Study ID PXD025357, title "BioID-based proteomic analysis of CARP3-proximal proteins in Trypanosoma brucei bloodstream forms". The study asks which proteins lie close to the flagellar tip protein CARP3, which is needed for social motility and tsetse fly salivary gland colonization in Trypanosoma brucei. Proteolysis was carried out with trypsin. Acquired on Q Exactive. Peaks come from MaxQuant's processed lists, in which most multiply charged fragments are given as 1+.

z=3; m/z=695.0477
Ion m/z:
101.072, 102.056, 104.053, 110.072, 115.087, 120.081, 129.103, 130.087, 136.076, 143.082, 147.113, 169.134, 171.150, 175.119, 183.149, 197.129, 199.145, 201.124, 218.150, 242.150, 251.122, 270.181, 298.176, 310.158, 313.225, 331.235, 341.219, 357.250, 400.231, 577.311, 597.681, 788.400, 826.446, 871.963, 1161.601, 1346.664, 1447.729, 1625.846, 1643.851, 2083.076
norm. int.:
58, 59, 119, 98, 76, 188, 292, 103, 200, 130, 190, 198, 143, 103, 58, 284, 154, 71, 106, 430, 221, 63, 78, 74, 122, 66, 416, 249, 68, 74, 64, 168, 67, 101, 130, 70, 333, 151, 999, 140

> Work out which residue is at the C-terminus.
Lysine, i.e. K.

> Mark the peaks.
147.11 y1 +K, 218.15 y2 +A, 331.24 y3 +I, 1161.60 y10, 1447.73 y13 +TNA, 1643.85 y15 +PV, 871.96 y16 2+ +V, 143.08 b2 +AA, 242.15 b3 +V, 341.22 b4 +V, 129.10 y1-H2O, 130.09 y1-NH3, 201.12 y2-NH3, 313.23 y3-H2O, 1625.85 y15-H2O, 115.09 a2, 169.13 VP-CO internal, 171.15 VV-CO internal, 197.13 VP internal, 199.15 VV internal, 270.18 AVV internal, 298.18 PVT internal, 102.06 imm. E

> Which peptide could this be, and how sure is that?
AAVVVPVTNATEEDEKVIAK, 99%